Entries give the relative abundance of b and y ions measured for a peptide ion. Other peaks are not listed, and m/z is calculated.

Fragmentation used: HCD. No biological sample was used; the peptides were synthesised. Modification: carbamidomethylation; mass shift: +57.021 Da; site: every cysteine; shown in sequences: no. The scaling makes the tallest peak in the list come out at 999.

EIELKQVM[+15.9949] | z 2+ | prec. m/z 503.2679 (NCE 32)
166.053 : 999 = y1
243.134 : 519 = b2
265.122 : 130 = y2
372.177 : 190 = b3
393.180 : 110 = y3
485.261 : 60 = b4
521.275 : 320 = y4
634.359 : 250 = y5
741.414 : 80 = b6
763.402 : 490 = y6

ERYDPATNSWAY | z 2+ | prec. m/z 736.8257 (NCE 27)
182.081 : 569 = y1
253.118 : 759 = y2
286.151 : 40 = b2
366.669 : 30 = b6++
417.193 : 60 = b7++
439.198 : 110 = y3
449.214 : 30 = b3
474.215 : 110 = b8++
517.731 : 609 = b9++
526.230 : 30 = y4
564.241 : 659 = b4
610.770 : 180 = b10++
640.273 : 30 = y5
646.289 : 290 = b11++
661.294 : 40 = b5
732.331 : 370 = b6
741.320 : 20 = y6
833.379 : 290 = b7
909.410 : 80 = y8
947.422 : 390 = b8
1034.454 : 999 = b9
1220.533 : 539 = b10
1291.570 : 230 = b11

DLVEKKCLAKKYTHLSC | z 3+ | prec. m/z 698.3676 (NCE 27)
179.048 : 894 = y1
229.118 : 855 = b2
266.081 : 947 = y2
328.187 : 263 = b3
379.165 : 210 = y3
454.718 : 53 = y7++
457.229 : 92 = b4
516.224 : 118 = y4
518.766 : 79 = y8++
554.284 : 39 = y9++
593.337 : 368 = b10++
617.271 : 92 = y5
657.384 : 210 = b11++
690.842 : 105 = y11++
713.419 : 53 = b6
738.916 : 105 = b12++
754.889 : 316 = y12++
780.334 : 158 = y6
789.440 : 79 = b13++
818.937 : 408 = y13++
857.969 : 421 = b14++
883.458 : 749 = y14++
908.429 : 224 = y7
914.511 : 999 = b15++
932.992 : 644 = y15++
958.027 : 276 = b16++
986.534 : 39 = b8
1036.524 : 118 = y8
1057.571 : 92 = b9
1185.666 : 26 = b10

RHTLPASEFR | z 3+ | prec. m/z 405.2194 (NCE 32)
147.587 : 90 = b2++
175.119 : 160 = y1
198.111 : 290 = b3++
254.653 : 40 = b4++
294.167 : 290 = b2
303.180 : 10 = b5++
322.187 : 500 = y2
353.680 : 330 = y6++
395.215 : 490 = b3
451.230 : 70 = y3
508.299 : 599 = b4
538.262 : 679 = y4
609.299 : 839 = y5
676.389 : 10 = b6
706.352 : 999 = y6

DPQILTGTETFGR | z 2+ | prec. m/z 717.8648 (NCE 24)
175.119 : 10 = y1
213.087 : 60 = b2
232.140 : 50 = y2
341.146 : 559 = b3
379.209 : 40 = y3
454.230 : 719 = b4
480.257 : 70 = y4
491.254 : 10 = y9++
567.314 : 390 = b5
609.299 : 70 = y5
611.825 : 40 = y11++
660.351 : 130 = y12++
668.361 : 200 = b6
710.347 : 100 = y6
725.383 : 20 = b7
767.368 : 549 = y7
826.430 : 20 = b8
868.416 : 779 = y8
981.500 : 999 = y9
1094.584 : 250 = y10
1222.643 : 50 = y11